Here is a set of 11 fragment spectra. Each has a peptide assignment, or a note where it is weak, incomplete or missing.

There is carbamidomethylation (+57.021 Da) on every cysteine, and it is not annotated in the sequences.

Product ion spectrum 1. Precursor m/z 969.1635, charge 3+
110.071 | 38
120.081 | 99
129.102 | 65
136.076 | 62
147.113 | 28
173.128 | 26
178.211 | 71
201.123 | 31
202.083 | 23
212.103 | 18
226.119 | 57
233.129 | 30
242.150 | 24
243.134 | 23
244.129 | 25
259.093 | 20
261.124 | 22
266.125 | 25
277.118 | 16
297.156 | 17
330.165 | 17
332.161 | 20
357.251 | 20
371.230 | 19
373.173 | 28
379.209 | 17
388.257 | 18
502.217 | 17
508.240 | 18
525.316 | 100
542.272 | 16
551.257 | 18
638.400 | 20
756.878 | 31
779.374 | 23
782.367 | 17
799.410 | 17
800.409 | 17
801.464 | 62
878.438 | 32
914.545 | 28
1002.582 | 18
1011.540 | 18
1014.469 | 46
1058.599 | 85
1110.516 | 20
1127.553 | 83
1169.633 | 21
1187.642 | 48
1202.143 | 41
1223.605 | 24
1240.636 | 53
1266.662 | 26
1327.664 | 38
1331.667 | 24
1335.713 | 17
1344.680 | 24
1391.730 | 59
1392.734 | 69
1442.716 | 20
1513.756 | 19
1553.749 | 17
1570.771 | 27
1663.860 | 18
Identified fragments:
147.113 y1
388.257 y3
525.316 y4
638.400 y5
801.464 y6
914.545 y7
1058.599 y9
1187.642 y10
1391.730 y12
1663.860 y15
1202.143 y21(2+)
1266.662 y22(2+)
243.134 b2
1014.469 b8
1127.553 b9
1240.636 b10
1327.664 b11
756.878 b13(2+)
129.102 y1-H2O
371.230 y3-NH3
1169.633 y10-H2O
1110.516 b9-NH3
1223.605 b10-NH3
173.128 int. IS-CO
201.123 int. IS
202.083 int. SN
242.150 int. QI
259.093 int. EE
266.125 int. HQ
277.118 int. FE
379.209 int. IHQ
542.272 int. YIHQ
110.071 imm(H)
120.081 imm(F)
136.076 imm(Y)
1392.734 y12 iso1
Call: [Acetyl]-SLEEPMRQ[Deamidated]IISNAGFEGSIYIHQIK via the M+2 peak
Certainty: 0.99
Competing matches: none found
Measured neutral mass: 2904.469 Da (M+2 peak)

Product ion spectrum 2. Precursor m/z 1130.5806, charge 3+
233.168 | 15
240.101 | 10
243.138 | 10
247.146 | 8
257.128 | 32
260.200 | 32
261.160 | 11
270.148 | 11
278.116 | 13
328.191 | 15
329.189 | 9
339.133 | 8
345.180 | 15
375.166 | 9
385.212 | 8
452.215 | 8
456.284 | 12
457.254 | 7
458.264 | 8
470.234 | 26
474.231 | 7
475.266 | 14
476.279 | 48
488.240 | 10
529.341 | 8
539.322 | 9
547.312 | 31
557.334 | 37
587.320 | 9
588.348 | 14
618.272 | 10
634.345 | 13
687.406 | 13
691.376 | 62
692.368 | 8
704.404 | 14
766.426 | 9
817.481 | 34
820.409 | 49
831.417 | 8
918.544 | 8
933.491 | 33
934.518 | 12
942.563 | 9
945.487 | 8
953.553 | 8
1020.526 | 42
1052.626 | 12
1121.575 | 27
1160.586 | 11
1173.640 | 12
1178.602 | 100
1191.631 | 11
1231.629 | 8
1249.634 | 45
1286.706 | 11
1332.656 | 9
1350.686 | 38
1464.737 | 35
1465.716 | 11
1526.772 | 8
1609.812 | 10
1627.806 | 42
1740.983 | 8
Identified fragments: nothing assigned
Call: none found
Measured neutral mass: 3388.720 Da

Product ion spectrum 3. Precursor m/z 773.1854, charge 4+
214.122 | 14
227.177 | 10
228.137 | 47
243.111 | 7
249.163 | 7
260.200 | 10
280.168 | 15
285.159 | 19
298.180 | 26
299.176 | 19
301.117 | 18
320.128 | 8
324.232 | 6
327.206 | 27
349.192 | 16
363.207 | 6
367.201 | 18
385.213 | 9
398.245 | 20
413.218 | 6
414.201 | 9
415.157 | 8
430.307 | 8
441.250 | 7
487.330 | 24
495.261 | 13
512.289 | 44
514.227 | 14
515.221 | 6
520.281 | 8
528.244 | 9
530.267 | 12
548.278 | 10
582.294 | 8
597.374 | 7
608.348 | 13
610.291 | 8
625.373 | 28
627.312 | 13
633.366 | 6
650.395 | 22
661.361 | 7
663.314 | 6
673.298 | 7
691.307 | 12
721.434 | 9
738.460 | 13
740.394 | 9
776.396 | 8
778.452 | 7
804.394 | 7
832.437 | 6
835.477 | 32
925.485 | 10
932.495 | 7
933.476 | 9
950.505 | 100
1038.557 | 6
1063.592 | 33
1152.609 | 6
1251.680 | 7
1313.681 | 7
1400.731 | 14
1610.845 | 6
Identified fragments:
260.200 y2
430.307 y4
487.330 y5
650.395 y6
778.452 y7
835.477 y8
950.505 y9
1063.592 y10
1313.681 y12
1400.731 y13
228.137 b2
327.206 b3
441.250 b4
512.289 b5
625.373 b6
738.460 b7
1152.609 b11
1251.680 b12
633.366 y6-NH3
933.476 y9-NH3
495.261 b5-NH3
608.348 b6-NH3
721.434 b7-NH3
597.374 a6
214.122 int. VN
227.177 int. II
243.111 int. QN
280.168 int. PIS-H2O
285.159 int. VNA
298.180 int. PIS
299.176 int. NAI
301.117 int. GDQ
324.232 int. ILP
385.213 int. PISS
398.245 int. IVNA
414.201 int. IGDQ
415.157 int. GDQN
548.278 int. PISSY
661.361 int. PISSYI
Call: NIVNAIIGDQNVILPISSYIN[Deamidated]GQYGGLIK via the M+2 peak
Certainty: 0.99
Competing matches: none found
Measured neutral mass: 3088.712 Da (M+2 peak)

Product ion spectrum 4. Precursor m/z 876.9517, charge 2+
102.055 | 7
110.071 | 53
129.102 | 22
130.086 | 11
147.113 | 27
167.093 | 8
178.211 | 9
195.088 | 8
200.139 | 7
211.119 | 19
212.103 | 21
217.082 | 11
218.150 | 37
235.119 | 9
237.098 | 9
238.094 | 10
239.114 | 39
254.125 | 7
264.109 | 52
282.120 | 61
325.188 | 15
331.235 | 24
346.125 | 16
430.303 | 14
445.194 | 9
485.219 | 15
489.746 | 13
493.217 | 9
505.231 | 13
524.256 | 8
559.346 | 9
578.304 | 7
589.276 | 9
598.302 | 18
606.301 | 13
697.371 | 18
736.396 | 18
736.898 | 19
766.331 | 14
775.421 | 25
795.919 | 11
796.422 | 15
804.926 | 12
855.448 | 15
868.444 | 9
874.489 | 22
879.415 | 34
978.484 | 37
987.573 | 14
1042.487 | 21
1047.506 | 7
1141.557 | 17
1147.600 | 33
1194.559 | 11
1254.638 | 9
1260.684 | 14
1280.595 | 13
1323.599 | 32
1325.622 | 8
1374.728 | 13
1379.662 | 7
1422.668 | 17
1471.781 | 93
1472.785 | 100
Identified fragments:
147.113 y1
218.150 y2
331.235 y3
430.303 y4
559.346 y5
775.421 y7
874.489 y8
987.573 y9
1147.600 y10
1260.684 y11
1472.785 y13
736.898 y13(2+)
493.217 b4
606.301 b5
766.331 b6
879.415 b7
978.484 b8
489.746 b8(2+)
1194.559 b10
1323.599 b11
1422.668 b12
129.102 y1-H2O
130.086 y1-NH3
200.139 y2-H2O
796.422 y14-H2O(2+)
589.276 b5-NH3
1047.506 b9-H2O
524.256 b9-H2O(2+)
578.304 a5
868.444 precursor-NH3(2+)
217.082 int. SE
235.119 int. HP
346.125 int. SEE
445.194 int. VSEE
102.055 imm(E)
110.071 imm(H)
Call: [Acetyl]-THPN[Deamidated]ICIVSEEVLAK
Certainty: 0.90
Competing matches: none found
Measured neutral mass: 1751.889 Da

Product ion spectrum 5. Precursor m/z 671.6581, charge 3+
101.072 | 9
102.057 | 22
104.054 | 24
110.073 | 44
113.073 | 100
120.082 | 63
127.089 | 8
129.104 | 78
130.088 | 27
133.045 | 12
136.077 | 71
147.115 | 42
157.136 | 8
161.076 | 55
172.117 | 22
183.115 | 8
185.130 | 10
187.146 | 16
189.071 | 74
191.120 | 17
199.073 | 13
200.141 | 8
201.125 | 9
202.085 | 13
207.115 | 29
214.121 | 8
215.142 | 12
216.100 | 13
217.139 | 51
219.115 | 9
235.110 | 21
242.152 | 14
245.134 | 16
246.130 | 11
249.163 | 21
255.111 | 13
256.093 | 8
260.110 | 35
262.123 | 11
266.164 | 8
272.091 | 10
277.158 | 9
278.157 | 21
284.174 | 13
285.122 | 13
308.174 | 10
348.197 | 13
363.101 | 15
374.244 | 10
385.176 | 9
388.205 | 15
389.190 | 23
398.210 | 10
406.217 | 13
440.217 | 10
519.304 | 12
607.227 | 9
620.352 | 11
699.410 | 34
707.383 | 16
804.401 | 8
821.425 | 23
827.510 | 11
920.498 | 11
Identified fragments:
147.115 y1
278.157 y2
406.217 y3
519.304 y4
620.352 y5
707.383 y6
821.425 y7
920.498 y8
245.134 b2
607.227 b5
129.104 y1-H2O
130.088 y1-NH3
388.205 y3-H2O
389.190 y3-NH3
804.401 y7-NH3
217.139 a2
363.101 int. SDC
101.072 imm(Q)
102.057 imm(E)
104.054 imm(M)
133.045 imm(C(cam))
Call: MLSDCIGSEVVNSTLQMK via the M+1 peak
Certainty: 0.99
Competing matches: none found
Measured neutral mass: 2011.952 Da (M+1 peak)

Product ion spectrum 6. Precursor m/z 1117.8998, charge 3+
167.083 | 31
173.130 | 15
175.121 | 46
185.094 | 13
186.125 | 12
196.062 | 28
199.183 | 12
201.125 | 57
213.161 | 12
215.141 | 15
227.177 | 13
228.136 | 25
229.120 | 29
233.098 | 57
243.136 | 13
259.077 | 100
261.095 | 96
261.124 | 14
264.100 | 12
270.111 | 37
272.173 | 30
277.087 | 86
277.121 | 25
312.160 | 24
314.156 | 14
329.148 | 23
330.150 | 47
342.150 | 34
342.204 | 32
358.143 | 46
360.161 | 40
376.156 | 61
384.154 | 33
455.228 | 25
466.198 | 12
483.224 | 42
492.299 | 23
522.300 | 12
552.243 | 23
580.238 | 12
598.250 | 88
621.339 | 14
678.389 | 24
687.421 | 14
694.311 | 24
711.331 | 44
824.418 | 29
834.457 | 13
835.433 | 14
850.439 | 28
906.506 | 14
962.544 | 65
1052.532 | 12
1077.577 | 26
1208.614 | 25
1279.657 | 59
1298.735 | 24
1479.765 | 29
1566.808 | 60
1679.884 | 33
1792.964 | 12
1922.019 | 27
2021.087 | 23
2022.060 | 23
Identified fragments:
175.121 y1
492.299 y4
621.339 y5
834.457 y7
962.544 y8
1077.577 y9
1208.614 y10
1279.657 y11
1479.765 y13
1566.808 y14
1679.884 y15
1792.964 y16
1922.019 y17
2021.087 y18
277.087 b2
376.156 b3
259.077 b2-H2O
312.160 b3-CH4SO
358.143 b3-H2O
270.111 int. PGD
329.148 int. DNV
342.204 int. DII
384.154 int. PGDN
483.224 int. PGDNV
598.250 int. PGDNVD
2022.060 y18 iso1
Call: EM[Oxidation]VMPGDNVDIIVELISSIAMDKNVEFAVR via the M+1 peak
Certainty: 0.50
Competing matches: EM[Oxidation]VMPGDN[Deamidated]VDIIVELISSIAMDKNVEFAVR - 0.35
Deamidation and a 13C precursor both add about 1 Da.
Measured neutral mass: 3350.678 Da (M+1 peak)

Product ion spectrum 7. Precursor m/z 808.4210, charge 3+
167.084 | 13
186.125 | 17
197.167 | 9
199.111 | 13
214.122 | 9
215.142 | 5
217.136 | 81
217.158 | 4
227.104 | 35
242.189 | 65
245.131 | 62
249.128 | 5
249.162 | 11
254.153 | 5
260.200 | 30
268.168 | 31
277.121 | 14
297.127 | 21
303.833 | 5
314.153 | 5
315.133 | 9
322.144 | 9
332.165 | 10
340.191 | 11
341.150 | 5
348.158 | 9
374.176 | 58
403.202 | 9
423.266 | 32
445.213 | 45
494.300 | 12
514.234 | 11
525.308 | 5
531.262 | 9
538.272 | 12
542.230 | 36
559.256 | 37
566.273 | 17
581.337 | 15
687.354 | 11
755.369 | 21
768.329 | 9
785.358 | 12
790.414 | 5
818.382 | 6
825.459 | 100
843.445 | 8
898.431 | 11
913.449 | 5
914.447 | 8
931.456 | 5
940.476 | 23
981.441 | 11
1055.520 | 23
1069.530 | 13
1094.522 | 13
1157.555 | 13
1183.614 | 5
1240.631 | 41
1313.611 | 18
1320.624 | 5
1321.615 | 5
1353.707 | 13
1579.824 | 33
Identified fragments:
260.200 y2
423.266 y3
494.300 y4
581.337 y5
825.459 y7
1055.520 y9
1183.614 y10
1240.631 y11
1353.707 y12
1579.824 y14
790.414 y14(2+)
843.445 b7
940.476 b8
1069.530 b9
242.189 y2-H2O
314.153 int. PFS-H2O
322.144 int. SAY
332.165 int. PFS
340.191 int. PEL
348.158 int. FEA
374.176 int. PFE
403.202 int. PFSA
445.213 int. PFEA
525.308 int. PELGK
566.273 int. PFSAY
Call: [Acetyl]-LKPFEAN[Deamidated]PELGKDDPFSAYIK via the M+1 peak
Certainty: 0.85
Competing matches: [Acetyl]-LKPFEANPELGKDDPFSAYIK via the M+2 peak - 0.15
Deamidation and a 13C precursor both add about 1 Da.
Measured neutral mass: 2422.241 Da (M+1 peak)

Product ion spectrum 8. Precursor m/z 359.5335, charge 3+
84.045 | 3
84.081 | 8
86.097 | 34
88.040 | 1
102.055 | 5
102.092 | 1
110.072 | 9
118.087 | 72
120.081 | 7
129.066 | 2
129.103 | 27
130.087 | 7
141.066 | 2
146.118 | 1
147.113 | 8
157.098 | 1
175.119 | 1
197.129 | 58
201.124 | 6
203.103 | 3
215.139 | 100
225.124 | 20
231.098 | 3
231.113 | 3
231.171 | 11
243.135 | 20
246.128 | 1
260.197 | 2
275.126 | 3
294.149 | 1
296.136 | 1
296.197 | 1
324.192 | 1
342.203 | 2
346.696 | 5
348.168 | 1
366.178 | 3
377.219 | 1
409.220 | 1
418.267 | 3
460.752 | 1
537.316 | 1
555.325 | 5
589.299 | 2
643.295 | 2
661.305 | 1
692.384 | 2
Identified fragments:
147.113 y1
260.197 y2
418.267 y4
555.325 y5
692.384 y6
346.696 y6(2+)
460.752 y8(2+)
129.103 y1-H2O
130.087 y1-NH3
201.124 y4-NH3(2+)
537.316 y5-H2O
243.135 a2
296.136 int. HGT
366.178 int. DIH
409.220 int. HGTL
84.081 imm(K-NH3)
86.097 imm(L/I)
88.040 imm(D)
110.072 imm(H)
Call: [Acetyl]-IDIHHGTLK via the M+1 peak
Certainty: 0.90
Competing matches: none found
Measured neutral mass: 1075.579 Da (M+1 peak)

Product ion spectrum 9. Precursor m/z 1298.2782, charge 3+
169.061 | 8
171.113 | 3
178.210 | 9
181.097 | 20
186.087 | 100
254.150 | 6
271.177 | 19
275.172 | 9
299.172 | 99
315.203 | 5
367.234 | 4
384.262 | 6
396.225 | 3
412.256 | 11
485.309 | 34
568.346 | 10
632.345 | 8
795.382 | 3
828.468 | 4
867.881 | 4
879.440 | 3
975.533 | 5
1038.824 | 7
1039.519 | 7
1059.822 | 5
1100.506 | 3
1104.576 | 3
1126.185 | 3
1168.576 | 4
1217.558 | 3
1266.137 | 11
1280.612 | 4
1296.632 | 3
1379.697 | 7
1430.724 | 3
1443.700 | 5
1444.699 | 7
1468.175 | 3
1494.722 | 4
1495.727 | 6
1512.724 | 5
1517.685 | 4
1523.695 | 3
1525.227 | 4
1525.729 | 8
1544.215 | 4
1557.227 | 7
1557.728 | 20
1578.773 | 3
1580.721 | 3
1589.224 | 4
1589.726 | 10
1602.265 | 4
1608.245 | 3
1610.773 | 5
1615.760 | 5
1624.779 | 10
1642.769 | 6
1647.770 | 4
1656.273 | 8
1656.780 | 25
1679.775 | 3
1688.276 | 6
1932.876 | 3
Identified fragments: nothing assigned
Call: not identified
Measured neutral mass: 3891.813 Da

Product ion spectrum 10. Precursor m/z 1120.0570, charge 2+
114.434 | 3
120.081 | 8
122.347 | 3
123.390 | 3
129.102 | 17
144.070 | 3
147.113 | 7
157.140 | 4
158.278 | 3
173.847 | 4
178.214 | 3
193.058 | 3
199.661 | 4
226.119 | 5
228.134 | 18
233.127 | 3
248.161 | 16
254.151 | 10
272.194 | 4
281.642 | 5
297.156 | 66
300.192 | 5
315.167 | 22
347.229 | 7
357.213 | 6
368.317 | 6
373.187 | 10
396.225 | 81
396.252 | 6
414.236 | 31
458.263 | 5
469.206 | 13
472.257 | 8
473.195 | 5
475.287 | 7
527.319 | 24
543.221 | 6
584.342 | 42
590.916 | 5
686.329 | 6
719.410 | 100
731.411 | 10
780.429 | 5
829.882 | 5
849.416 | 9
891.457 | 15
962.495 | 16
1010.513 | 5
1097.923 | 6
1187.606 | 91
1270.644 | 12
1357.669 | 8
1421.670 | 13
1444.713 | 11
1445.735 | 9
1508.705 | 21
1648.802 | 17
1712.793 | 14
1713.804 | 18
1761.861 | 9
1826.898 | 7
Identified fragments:
147.113 y1
248.161 y2
347.229 y3
475.287 y4
719.410 y6
891.457 y8
962.495 y9
1187.606 y11
1421.670 y13
1508.705 y14
1712.793 y16
129.102 y1-H2O
458.263 y4-NH3
1270.644 y12-CH4SO
1357.669 y13-CH4SO
1444.713 y14-CH4SO
1648.802 y16-CH4SO
1761.861 y17-CH4SO
297.156 int. PQA
300.192 int. ISV
357.213 int. SVLG
373.187 int. PFQ
469.206 int. PQAGD
472.257 int. PFQV
120.081 imm(F)
1445.735 y14-CH4SO iso1
1713.804 y16 iso1
Call: [Acetyl]-AISVLGFSSM[Oxidation]PQAGDPFQVTK via the M+1 peak
Certainty: 0.99
Competing matches: none found
Measured neutral mass: 2238.099 Da (M+1 peak)

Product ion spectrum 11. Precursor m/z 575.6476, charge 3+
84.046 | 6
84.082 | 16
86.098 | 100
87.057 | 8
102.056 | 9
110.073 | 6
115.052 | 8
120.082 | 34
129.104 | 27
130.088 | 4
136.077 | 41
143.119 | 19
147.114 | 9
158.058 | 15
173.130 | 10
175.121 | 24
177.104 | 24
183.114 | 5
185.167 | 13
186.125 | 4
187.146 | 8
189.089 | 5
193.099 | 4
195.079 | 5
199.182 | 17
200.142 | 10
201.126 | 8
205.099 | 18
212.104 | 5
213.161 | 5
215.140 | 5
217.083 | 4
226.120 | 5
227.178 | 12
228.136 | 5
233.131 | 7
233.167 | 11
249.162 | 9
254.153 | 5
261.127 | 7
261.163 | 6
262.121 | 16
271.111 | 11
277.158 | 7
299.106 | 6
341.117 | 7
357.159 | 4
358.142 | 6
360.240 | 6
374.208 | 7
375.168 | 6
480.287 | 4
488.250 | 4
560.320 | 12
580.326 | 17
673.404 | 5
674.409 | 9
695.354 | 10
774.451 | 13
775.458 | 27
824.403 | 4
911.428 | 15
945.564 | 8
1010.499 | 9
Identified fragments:
175.121 y1
360.240 y3
580.326 y5
695.354 y6
824.403 y7
911.428 y8
1010.499 y9
212.104 b2
375.168 b3
488.250 b4
195.079 b2-NH3
357.159 b3-H2O
358.142 b3-NH3
87.057 a1
374.208 int. PYL
84.046 imm(E-H2O)
84.082 imm(K-NH3)
86.098 imm(L/I)
102.056 imm(E)
136.077 imm(Y)
Call: NPYLLIVSEN[Deamidated]GYGKR via the M+1 peak
Certainty: 0.99
Competing matches: none found
Measured neutral mass: 1723.921 Da (M+1 peak)

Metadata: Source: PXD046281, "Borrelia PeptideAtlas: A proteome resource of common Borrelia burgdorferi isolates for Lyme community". The biological material was derived from Borreliella burgdorferi.